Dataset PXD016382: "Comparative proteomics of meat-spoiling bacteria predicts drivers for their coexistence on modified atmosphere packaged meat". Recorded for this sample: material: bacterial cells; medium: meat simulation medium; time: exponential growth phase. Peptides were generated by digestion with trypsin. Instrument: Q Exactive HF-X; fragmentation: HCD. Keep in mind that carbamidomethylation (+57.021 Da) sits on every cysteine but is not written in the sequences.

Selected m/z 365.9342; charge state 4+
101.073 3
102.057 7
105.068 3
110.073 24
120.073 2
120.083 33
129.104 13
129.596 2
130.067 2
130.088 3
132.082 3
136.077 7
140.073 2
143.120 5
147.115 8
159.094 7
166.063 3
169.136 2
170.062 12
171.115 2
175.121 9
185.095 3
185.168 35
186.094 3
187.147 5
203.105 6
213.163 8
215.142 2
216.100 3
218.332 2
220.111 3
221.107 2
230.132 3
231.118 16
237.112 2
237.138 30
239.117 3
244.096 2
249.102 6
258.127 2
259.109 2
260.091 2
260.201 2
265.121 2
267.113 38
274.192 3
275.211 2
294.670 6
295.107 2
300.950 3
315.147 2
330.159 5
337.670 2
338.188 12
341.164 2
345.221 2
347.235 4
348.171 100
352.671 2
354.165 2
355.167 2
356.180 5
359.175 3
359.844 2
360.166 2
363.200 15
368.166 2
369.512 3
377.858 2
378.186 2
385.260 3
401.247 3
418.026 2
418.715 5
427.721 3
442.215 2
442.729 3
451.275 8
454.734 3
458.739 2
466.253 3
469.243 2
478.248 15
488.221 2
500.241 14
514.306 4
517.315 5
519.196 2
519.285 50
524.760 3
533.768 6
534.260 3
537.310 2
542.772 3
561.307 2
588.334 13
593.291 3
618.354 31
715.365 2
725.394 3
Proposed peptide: QFTETEHHLYR - 0.99
PTMs: none
Monoisotopic mass: 1459.6844 Da
Error: +15.9 ppm
Backbone bonds with an ion: 9 of 10
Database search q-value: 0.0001
Residues whose order the peaks leave open: Q1-F2
Matched peaks:
120.08 Imm-F
110.07 Imm-H
478.25 y7^2
363.20 y5^2
588.33 y4
338.19 y2
175.12 y1
451.28 y3
102.06 Imm-E
136.08 Imm-Y
533.77 y8-18^2
294.67 y4^2
418.72 y6-18^2
534.26 y8-17^2
427.72 y6^2
359.18 b3-18
593.29 y9^2
101.07 a1
725.39 y5
542.77 y8^2
259.11 b2-17
360.17 b3-17
258.13 b2-18
469.24 y7-18^2
488.22 b4-18